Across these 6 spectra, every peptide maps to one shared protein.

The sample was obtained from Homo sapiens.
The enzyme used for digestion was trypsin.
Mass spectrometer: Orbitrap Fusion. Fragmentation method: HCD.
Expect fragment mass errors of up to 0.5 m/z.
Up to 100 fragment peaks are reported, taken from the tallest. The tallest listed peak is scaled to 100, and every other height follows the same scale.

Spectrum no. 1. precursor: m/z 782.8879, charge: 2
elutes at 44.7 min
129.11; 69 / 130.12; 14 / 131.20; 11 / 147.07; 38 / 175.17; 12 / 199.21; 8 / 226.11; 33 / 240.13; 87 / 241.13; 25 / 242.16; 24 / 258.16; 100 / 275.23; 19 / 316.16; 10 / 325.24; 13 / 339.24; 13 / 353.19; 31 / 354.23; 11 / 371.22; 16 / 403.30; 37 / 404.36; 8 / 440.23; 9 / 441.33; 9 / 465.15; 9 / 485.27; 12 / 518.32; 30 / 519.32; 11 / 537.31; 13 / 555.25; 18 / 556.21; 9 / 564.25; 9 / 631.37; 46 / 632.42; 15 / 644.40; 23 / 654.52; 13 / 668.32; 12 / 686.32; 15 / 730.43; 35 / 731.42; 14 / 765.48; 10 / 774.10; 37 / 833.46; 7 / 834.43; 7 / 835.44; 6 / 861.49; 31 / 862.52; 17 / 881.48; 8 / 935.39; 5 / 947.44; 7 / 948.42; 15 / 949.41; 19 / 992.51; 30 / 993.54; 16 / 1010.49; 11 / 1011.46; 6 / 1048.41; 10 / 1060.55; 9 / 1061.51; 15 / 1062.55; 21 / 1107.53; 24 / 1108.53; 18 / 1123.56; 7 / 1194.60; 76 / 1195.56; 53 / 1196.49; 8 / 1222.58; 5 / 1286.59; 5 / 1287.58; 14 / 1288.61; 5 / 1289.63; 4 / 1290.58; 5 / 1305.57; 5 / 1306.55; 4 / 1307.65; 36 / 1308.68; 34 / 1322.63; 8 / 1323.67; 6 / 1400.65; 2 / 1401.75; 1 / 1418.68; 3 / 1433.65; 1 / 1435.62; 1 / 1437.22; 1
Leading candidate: EQLSDMMVLDKQK (0.99)
Peak identities: y1-H2O (129.11), y1 (147.07), b2-H2O (240.13), b2 (258.16), y2 (275.23), b3-H2O (353.19), b3 (371.22), y3 (403.30), y3 M+1 (404.36), b4-H2O (440.23), b4-NH3 (441.33), y4 (518.32), y4 M+1 (519.32), b5-H2O (555.25), y5 (631.37), y5 M+1 (632.42), y11^2 (654.52), b6-H2O (686.32), y6 (730.43), y6 M+1 (731.42), p-H2O^2 (774.10), y7 (861.49), y7 M+1 (862.52), y8 (992.51), y8 M+1 (993.54), y9 (1107.53), y9 M+1 (1108.53), y10 (1194.60), y10 M+1 (1195.56), b11 (1290.58), y11 (1307.65), y11 M+1 (1308.68), b12-H2O (1400.65)

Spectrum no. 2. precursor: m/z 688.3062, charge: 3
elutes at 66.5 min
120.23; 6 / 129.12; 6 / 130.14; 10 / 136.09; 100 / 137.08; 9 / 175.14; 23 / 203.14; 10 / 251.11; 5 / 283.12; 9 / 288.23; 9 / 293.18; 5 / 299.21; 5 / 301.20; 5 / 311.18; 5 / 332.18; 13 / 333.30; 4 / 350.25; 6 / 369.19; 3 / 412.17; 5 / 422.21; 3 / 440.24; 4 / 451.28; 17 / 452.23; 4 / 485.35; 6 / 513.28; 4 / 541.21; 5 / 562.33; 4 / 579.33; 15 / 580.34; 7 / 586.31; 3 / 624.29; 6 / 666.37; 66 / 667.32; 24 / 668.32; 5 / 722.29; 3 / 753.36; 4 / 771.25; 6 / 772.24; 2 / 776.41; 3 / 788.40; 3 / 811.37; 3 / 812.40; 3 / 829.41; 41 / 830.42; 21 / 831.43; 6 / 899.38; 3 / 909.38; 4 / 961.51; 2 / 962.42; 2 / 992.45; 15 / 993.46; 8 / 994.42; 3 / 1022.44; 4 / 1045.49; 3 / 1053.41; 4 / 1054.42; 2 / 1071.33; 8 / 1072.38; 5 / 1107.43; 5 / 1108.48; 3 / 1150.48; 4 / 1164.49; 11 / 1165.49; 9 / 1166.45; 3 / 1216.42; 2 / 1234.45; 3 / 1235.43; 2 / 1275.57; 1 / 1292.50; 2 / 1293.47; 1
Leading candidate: TTFYEEQGDYYSQYIR (0.99)
Peak identities: imm(F) (120.23), imm(Y) (136.09), y1 (175.14), b2 (203.14), y2 (288.23), b3-H2O (332.18), b3 (350.25), y3 (451.28), y3 M+1 (452.23), b4 (513.28), y4-NH3 (562.33), y4 (579.33), y4 M+1 (580.34), b5-H2O (624.29), y5 (666.37), y5 M+1 (667.32), b6-H2O (753.36), b6 (771.25), b6 M+1 (772.24), y6-H2O (811.37), y6-NH3 (812.40), y6 (829.41), y6 M+1 (830.42), b7 (899.38), y7 (992.45), y7 M+1 (993.46), b9-H2O (1053.41), b9 (1071.33), b9 M+1 (1072.38), y8 (1107.43), y8 M+1 (1108.48), y9 (1164.49), y9 M+1 (1165.49), b10-H2O (1216.42), b10 (1234.45), b10 M+1 (1235.43), y10 (1292.50), y10 M+1 (1293.47)

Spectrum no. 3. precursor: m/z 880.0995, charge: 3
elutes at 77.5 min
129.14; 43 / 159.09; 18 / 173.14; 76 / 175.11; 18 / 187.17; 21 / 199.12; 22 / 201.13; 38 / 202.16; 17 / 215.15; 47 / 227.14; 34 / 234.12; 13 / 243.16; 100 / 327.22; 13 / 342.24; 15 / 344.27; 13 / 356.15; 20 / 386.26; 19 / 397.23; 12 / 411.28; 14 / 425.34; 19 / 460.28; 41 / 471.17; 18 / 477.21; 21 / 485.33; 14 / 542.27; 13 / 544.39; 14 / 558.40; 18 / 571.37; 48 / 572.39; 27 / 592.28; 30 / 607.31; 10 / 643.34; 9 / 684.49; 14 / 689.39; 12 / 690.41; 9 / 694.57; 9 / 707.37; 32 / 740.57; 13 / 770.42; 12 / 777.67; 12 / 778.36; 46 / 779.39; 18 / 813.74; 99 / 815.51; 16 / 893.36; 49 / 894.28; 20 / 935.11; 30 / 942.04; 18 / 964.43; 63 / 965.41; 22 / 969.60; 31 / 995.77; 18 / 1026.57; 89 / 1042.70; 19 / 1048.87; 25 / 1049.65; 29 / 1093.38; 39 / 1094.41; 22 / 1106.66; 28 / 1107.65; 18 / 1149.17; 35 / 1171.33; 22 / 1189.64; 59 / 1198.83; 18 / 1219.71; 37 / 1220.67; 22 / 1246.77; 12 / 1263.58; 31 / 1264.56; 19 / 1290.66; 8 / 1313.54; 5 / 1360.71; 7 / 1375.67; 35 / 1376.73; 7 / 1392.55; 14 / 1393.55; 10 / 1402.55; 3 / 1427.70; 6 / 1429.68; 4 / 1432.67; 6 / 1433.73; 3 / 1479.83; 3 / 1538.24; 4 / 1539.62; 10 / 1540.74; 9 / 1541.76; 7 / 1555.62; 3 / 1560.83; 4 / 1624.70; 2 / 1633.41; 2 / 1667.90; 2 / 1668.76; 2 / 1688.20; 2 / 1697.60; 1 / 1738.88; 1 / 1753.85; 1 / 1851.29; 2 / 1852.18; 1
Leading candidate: LEVSLTLTNKFEGLEADADDSNTR (0.99)
Peak identities: y1 (175.11), a2 (215.15), b2 (243.16), b3 (342.24), b4-H2O (411.28), y4-NH3 (460.28), y4 (477.21), b5 (542.27), y5 (592.28), b6 (643.34), y6-H2O (689.39), y6 (707.37), y14^2 (770.42), y7 (778.36), y7 M+1 (779.39), y8 (893.36), y8 M+1 (894.28), y17^2 (942.04), y9 (964.43), y9 M+1 (965.41), y19^2 (1048.87), y10 (1093.38), y10 M+1 (1094.41), y21^2 (1149.17), y22^2 (1198.83), b11 (1246.77), y12 (1263.58), y12 M+1 (1264.56), b12 (1375.67), b12 M+1 (1376.73), y13 (1392.55), y13 M+1 (1393.55), b13 (1432.67), b13 M+1 (1433.73), y14 (1539.62), y14 M+1 (1540.74), y15 (1667.90)

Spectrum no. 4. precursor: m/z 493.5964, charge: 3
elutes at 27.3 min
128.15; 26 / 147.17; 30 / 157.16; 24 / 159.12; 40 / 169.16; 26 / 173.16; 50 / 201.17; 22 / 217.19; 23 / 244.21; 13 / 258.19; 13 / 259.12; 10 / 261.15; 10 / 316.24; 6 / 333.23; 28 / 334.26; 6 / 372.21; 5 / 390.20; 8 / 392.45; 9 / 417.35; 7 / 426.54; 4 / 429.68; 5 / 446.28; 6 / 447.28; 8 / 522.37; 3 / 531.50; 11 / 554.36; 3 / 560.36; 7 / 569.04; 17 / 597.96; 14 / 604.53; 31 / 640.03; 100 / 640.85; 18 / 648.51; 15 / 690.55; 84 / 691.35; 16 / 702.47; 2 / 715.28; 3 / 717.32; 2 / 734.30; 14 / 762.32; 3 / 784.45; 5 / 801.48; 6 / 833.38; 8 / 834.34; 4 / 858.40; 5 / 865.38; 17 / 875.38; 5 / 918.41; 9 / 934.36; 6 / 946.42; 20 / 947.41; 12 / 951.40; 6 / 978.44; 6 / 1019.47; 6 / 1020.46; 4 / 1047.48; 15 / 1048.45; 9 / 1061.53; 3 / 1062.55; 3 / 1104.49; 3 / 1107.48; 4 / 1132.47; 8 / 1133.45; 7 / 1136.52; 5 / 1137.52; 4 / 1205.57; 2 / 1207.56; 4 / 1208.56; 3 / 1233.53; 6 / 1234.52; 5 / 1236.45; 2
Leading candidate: VTAAYDRQQLWK (0.99)
Peak identities: y1 (147.17), imm(W) (159.12), a2 (173.16), b2 (201.17), a3 (244.21), y2-NH3 (316.24), y2 (333.23), y3 (446.28), y8^2 (569.04), y9^2 (604.53), y10^2 (640.03), y11^2 (690.55), y5 (702.47), y6 (858.40), y8 (1136.52), y8 M+1 (1137.52), y9 (1207.56), y9 M+1 (1208.56)

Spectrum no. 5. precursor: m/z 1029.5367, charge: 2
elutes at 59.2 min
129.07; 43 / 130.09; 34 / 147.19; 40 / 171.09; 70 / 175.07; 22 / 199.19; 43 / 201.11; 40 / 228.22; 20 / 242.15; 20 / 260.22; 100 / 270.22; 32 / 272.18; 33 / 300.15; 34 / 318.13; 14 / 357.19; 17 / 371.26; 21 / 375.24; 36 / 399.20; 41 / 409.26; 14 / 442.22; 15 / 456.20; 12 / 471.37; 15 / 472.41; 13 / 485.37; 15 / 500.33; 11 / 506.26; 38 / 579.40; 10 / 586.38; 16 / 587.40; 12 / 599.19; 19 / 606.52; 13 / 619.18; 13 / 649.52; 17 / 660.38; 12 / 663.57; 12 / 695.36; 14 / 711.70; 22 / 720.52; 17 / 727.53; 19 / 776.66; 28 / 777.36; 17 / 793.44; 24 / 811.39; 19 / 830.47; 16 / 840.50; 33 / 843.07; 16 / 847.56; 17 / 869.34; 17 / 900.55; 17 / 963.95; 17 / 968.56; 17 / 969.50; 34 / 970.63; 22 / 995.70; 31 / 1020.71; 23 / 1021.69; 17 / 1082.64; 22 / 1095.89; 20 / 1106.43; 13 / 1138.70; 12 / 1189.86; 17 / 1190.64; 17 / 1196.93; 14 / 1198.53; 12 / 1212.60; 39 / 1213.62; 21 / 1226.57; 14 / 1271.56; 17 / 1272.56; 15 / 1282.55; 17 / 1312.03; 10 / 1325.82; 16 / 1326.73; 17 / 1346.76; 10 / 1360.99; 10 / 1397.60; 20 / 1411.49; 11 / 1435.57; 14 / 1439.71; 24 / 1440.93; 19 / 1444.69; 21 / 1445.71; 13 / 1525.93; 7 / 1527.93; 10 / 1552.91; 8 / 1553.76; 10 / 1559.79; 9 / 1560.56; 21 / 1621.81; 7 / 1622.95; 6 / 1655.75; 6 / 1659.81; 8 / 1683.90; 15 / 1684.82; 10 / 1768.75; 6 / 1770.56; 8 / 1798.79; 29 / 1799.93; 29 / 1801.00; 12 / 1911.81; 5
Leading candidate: IRSNQQLEQDLNIMDIK (0.99)
Peak identities: y1-H2O (129.07), y1 (147.19), y2-H2O or a2 (242.15), y2 (260.22), b2 (270.22), b3 (357.19), y3 (375.24), b4 (471.37), b8^2 (485.37), y4 (506.26), b5 (599.19), b11^2 (663.57), b12^2 (720.52), b6 (727.53), b7 (840.50), b8 (969.50), b8 M+1 (970.63), p-H2O^2 (1020.71), b10 (1212.60), b10 M+1 (1213.62), b11 (1325.82), b12 (1439.71), b13 (1552.91), a14 (1655.75), b14 (1683.90), b15 (1798.79), b15 M+1 (1799.93), b16 (1911.81)

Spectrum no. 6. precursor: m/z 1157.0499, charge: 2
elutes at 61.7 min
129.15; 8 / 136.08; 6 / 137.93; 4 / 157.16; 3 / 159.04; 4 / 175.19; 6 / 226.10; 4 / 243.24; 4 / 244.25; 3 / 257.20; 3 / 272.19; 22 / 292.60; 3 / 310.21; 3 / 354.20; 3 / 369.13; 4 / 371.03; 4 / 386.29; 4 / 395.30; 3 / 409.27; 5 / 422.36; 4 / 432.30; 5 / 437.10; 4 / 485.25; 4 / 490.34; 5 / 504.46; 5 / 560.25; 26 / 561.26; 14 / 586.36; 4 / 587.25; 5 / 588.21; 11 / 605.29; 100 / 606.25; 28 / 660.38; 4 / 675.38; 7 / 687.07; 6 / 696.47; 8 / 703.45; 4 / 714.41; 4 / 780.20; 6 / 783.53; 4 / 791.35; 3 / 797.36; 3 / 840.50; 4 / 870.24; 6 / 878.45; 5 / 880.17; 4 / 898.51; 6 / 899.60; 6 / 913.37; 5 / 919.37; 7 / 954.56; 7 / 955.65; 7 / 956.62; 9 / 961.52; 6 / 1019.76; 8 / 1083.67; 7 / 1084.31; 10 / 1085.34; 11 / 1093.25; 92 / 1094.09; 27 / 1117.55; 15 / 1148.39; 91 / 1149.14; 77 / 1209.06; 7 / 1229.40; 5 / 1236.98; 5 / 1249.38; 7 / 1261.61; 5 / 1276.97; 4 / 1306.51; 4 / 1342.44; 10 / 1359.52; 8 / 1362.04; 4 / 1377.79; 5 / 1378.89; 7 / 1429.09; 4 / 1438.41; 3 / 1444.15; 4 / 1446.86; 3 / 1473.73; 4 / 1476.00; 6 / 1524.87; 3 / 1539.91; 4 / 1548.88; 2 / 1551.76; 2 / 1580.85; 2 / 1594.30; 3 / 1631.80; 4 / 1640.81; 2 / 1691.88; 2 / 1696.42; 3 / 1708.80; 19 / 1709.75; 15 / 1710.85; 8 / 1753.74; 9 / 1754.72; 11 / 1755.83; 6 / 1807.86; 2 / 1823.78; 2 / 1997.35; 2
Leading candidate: RDFADWYLEQLNSDREQK (0.99)
Peak identities: a1 or y1-H2O (129.15), imm(Y) (136.08), imm(W) (159.04), y2-H2O (257.20), b2 (272.19), b4 (490.34), y4 (560.25), b5-H2O (587.25), b5-NH3 (588.21), b5 (605.29), b5 M+1 (606.25), y5 (675.38), b6 (791.35), b17^2 (1084.31), y9 (1117.55), p-H2O^2 (1148.39), b10-H2O (1306.51), b12 (1551.76), y13 (1708.80), y13 M+1 (1709.75), b14 (1753.74), b14 M+1 (1754.72), y14 (1823.78)

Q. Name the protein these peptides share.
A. Ras GTPase-activating-like protein IQGAP3 (IQGAP3, Q86VI3).